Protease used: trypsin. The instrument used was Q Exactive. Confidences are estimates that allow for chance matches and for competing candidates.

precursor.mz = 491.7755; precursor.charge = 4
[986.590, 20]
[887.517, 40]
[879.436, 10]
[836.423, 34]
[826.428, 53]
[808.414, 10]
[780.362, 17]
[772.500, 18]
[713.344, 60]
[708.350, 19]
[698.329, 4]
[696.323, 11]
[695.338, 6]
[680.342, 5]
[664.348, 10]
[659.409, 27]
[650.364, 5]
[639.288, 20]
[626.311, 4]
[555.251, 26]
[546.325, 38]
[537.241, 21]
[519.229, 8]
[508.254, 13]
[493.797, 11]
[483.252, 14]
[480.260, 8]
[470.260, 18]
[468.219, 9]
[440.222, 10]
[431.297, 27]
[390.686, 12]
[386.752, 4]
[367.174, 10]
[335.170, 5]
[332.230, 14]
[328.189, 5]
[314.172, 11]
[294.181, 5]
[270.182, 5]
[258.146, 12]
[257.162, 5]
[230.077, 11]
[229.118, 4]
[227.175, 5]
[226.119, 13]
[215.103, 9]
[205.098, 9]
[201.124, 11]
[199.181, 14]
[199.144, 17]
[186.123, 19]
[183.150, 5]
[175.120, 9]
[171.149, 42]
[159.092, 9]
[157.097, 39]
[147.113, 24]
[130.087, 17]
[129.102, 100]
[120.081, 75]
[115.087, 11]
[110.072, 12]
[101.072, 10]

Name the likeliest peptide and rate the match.
TQHTSPQVVVDLLDVGKK
Match confidence: 99%

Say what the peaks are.
147.11 [y1]; 332.23 [y3]; 431.30 [y4]; 546.33 [y5]; 659.41 [y6]; 772.50 [y7]; 386.75 [y7++]; 887.52 [y8]; 986.59 [y9]; 493.80 [y9++]; 367.17 [b3]; 468.22 [b4]; 555.25 [b5]; 780.36 [b7]; 390.69 [b7++]; 879.44 [b8]; 440.22 [b8++]; 129.10 [y1-H2O]; 130.09 [y1-NH3]; 537.24 [b5-H2O]; 808.41 [b15-NH3++]; 314.17 [internal-VVD]; 328.19 [internal-VDL]; 101.07 [imm Q]; 110.07 [imm H]

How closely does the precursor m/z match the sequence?
The calculated value is m/z 491.7757, and the resulting error is -0.5 ppm.